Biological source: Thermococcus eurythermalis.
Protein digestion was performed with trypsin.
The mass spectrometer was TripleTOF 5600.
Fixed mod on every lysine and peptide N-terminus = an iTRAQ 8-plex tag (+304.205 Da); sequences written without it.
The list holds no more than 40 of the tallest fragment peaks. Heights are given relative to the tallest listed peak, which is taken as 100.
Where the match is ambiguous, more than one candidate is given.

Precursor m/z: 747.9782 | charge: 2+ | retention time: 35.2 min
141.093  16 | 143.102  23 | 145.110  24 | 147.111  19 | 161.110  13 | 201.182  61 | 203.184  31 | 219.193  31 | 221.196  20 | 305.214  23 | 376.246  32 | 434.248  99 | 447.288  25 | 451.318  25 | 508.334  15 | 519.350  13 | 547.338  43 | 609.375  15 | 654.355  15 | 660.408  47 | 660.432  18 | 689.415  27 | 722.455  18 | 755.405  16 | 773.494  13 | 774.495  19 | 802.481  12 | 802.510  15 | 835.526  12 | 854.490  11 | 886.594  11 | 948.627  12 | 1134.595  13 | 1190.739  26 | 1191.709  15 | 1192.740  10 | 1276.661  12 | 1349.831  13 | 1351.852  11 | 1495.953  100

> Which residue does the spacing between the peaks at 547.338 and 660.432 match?
The gap is 113.094, which matches leucine or isoleucine (L/I), residue mass 113.084.

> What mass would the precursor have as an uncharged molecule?
In daltons, 1493.942, from (m/z − 1.00728) × 2.

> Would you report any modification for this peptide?
No.

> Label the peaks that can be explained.
451.318 → y1 +K
508.334 → y2 +G
609.375 → y3 +T
722.455 → y4 +I
835.526 → y5 +I
948.627 → y6 +L
434.248 → b1 +E
547.338 → b2 +I
660.432 → b3 +L
773.494 → b4 +I
886.594 → b5 +I
519.350 → a2
305.214 → whole tag

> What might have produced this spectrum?
EILIITGK
Confidence: fairly confident, 90%
Alternative assignments: none

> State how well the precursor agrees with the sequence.
The error is -15.0 ppm relative to the theoretical m/z of 747.9894.

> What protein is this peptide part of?
UTP--glucose-1-phosphate uridylyltransferase (TEU_03880, A0A097QSW9), residues 51 to 58.

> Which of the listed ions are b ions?
b1, b2, b3, b4 and b5.